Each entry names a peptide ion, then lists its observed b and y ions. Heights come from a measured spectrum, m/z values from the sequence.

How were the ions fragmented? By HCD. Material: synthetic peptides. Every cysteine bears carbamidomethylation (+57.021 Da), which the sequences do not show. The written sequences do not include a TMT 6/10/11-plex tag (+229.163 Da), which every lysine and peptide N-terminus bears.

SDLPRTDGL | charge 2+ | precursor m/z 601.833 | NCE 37
507.775 [999](b7++) 432.229 [410](b2+) 771.436 [180](y7+) 399.737 [90](b5++) 658.352 [80](y6+)
189.123 [30](y2+) 317.202 [30](b1+) 450.261 [30](b6++) 536.285 [30](b8++) 132.102 [20](y1+)
304.150 [20](y3+) 405.198 [20](y4+) 886.463 [20](y8+) 642.366 [10](b4+)

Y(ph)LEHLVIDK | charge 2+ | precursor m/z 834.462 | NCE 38
376.276 [999](y1+) 715.327 [350](b3+) 852.385 [340](b4+) 473.200 [300](b1+) 604.387 [300](y3+)
703.455 [270](y4+) 491.303 [240](y2+) 965.469 [230](b5+) 816.539 [210](y5+) 953.598 [180](y6+)
1064.538 [180](b6+) 1292.649 [160](b8+) 586.284 [120](b2+) 1082.641 [70](y7+) 1177.622 [70](b7+)
1195.725 [70](y8+) 426.696 [30](b4++) 477.303 [30](y6++)

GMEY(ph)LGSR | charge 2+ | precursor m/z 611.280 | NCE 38
175.119 [999](y1+) 547.275 [979](b3+) 790.304 [769](b4+) 262.151 [440](y2+) 418.232 [350](b2+)
903.388 [330](b5+) 960.410 [330](b6+) 287.192 [310](b1+) 319.172 [280](y3+) 675.286 [270](y5+)
432.257 [130](y4+) 935.369 [100](y7+) 804.329 [80](y6+)

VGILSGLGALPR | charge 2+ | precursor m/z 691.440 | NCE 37
1053.641 [999](y11+) 997.624 [669](b9+) 329.239 [500](b1+) 499.344 [440](b3+) 883.536 [440](y9+)
386.260 [370](b2+) 770.452 [340](y8+) 756.482 [330](b6+) 926.587 [330](b8+) 1110.708 [300](b10+)
272.172 [270](y2+) 612.428 [260](b4+) 175.119 [160](y1+) 683.420 [150](y7+) 996.620 [140](y10+)
699.460 [130](b5+) 869.566 [120](b7+) 513.314 [80](y5+) 385.256 [60](y3+) 456.293 [30](y4+)
626.398 [30](y6+)

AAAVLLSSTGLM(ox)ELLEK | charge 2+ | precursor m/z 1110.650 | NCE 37
542.350 [999](b4+) 443.282 [879](b3+) 655.434 [799](b5+) 376.276 [460](y1+) 768.518 [430](b6+)
372.244 [380](b2+) 505.318 [290](y2+) 301.207 [280](b1+) 618.402 [220](y3+) 855.550 [190](b7+)
731.486 [160](y4+) 860.529 [100](y5+) 1213.735 [70](b11+) 1100.651 [50](b10+) 942.582 [40](b8+)
1043.630 [40](b9+) 1452.782 [40](y11+) 1007.564 [30](y6+) 1177.670 [30](y8+) 1365.750 [20](y10+)
1565.866 [20](y12+) 1678.950 [10](y13+)

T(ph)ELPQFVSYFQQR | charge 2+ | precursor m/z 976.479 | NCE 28
1299.648 [999](y10+) 653.311 [899](b3+) 411.184 [330](b1+) 540.227 [250](b2+) 828.400 [250](y6+)
1541.775 [180](y12+) 1412.732 [170](y11+) 175.119 [130](y1+) 1124.559 [130](b7+) 578.305 [90](y4+)
1074.537 [90](y8+) 650.328 [70](y10++) 878.422 [70](b5+) 741.368 [60](y5+) 1025.491 [60](b6+)
303.178 [50](y2+) 431.236 [50](y3+) 1202.595 [30](y9+) 1521.723 [30](b10+) 1777.840 [20](b12+)

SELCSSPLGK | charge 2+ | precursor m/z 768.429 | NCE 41
643.434 [999](y4+) 446.245 [909](b2+) 433.297 [619](y2+) 719.360 [440](b4+) 893.424 [420](b6+)
559.329 [410](b3+) 806.392 [330](b5+) 317.202 [320](b1+) 376.276 [290](y1+) 730.466 [280](y5+)
977.529 [250](y7+) 817.498 [240](y6+) 1090.613 [110](y8+) 546.381 [100](y3+) 1103.560 [90](b8+)
1219.655 [60](y9+) 1160.582 [40](b9+)

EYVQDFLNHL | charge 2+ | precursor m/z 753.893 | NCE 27
688.346 [999](b9++) 1238.625 [609](b8+) 269.161 [559](y2+) 864.430 [509](b5+) 1124.583 [330](b7+)
383.204 [300](y3+) 643.356 [270](y5+) 1011.498 [220](b6+) 621.345 [100](b3+) 749.403 [90](b4+)
496.288 [80](y4+) 359.213 [50](b1+) 1148.573 [50](y9+) 522.276 [40](b2+) 758.383 [20](y6+)

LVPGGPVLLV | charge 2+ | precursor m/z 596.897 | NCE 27
849.540 [999](b7+) 962.624 [546](b8+) 653.418 [531](b5+) 231.170 [375](y2+) 850.540 [343](y9+)
442.323 [281](b2+) 596.397 [109](b4+) 654.419 [109](y7+) 344.254 [78](y3+) 443.323 [47](y4+)
597.397 [47](y6+) 751.471 [31](y8+)

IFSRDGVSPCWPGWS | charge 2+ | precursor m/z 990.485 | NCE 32
446.203 [999](y4+) 767.887 [729](b11++) 674.848 [619](b10++) 844.924 [599](b13++) 937.964 [380](b14++)
848.483 [270](b5+) 343.254 [250](b1+) 292.129 [230](y2+) 632.283 [190](y5+) 1091.605 [190](b8+)
1534.767 [180](b11+) 816.414 [120](b12++) 1004.573 [120](b7+) 889.366 [110](y7+) 1348.688 [110](b10+)
490.323 [80](b2+) 546.306 [70](b8++) 349.151 [60](y3+) 1637.717 [50](y14+) 733.456 [40](b4+)
976.398 [40](y8+) 905.504 [30](b6+) 1132.488 [20](y10+)